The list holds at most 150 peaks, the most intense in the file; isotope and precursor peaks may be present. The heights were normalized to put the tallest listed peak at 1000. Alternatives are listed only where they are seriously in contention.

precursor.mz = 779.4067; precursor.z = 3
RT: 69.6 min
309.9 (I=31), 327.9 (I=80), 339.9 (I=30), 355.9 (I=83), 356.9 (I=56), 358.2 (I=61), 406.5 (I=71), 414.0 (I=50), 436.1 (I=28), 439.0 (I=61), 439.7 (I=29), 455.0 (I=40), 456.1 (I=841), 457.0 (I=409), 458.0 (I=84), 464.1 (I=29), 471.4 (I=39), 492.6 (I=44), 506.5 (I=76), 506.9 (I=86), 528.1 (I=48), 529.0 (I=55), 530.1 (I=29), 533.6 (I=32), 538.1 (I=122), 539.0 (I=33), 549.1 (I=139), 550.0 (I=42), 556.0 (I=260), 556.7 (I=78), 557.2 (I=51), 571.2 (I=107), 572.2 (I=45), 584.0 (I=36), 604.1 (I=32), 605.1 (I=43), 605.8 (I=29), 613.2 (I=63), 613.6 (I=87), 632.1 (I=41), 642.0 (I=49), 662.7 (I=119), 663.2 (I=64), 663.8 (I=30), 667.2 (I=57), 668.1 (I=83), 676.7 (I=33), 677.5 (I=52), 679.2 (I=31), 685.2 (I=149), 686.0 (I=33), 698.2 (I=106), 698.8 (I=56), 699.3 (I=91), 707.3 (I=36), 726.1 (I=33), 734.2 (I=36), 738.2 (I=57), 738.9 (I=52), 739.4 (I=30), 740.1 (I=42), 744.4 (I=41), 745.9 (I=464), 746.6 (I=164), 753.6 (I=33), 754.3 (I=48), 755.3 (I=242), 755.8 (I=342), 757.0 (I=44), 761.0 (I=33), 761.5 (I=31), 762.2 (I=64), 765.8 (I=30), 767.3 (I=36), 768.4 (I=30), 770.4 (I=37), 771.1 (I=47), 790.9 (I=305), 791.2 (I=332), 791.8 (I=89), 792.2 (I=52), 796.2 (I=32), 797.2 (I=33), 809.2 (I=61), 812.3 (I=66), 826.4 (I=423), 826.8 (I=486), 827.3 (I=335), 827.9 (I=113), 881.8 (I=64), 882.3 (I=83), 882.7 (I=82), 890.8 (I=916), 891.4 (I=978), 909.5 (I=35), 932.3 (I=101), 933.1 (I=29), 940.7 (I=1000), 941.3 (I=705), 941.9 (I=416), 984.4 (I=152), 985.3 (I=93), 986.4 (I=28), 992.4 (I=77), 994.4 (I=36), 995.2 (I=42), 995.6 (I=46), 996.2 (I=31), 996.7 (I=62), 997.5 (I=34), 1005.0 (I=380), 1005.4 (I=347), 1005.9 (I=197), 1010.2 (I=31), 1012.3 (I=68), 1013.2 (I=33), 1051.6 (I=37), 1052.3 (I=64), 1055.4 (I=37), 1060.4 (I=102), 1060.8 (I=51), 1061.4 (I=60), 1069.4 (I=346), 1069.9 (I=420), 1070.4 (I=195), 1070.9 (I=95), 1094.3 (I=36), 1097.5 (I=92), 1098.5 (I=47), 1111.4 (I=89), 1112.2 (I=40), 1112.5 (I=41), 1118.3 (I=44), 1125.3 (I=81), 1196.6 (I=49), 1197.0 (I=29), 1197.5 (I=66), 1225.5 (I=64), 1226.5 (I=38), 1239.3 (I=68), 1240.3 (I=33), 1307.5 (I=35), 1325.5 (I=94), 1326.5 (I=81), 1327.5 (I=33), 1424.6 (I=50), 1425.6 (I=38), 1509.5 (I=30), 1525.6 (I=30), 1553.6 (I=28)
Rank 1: TPEEVEAANAVQLGDLKDPIAR
Confidence: 0.99
Modified residues: none
Calculated mass: 2335.2020 Da
Mass error: -1.6 ppm
Share of listed intensity explained: 47%
Bonds covered: 15 of 21
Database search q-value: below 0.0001
Neutral mass: 2335.198 Da
Peak annotations:
327.9  b3
456.1  y4
538.1  b5-H2O
539.0  b5-H2O isotope
549.1  y10^2
556.0  b5 or b11^2
571.2  y5
572.2  y5 isotope
613.6  y11^2
662.7  y12^2
667.2  b6-H2O
685.2  b6
686.0  b6 isotope
698.2  y13^2
699.3  y6
738.2  b7-H2O
745.9  y21^3
755.8  y14^2
791.2  y15^2
809.2  b8-H2O
812.3  y7
826.8  y16^2
882.3  y17-NH3^2 or y17-H2O^2
891.4  y17^2
940.7  y18^2 or b18^2
941.3  b9
984.4  y9 or a10
1005.0  y19^2
1012.3  b10
1013.2  b10 isotope
1069.9  y20^2
1097.5  y10
1098.5  y10 isotope
1111.4  b11
1112.2  b11 isotope
1225.5  y11
1226.5  y11 isotope

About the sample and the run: Sampled organism(s): Rhizobium cf. leguminosarum. The sample: material: whole cell lysate; treatment: sulfoquinovose. The protease used was trypsin. Instrument: LTQ Orbitrap Elite, CID. The fragment scans are low resolution (about ±0.5 m/z).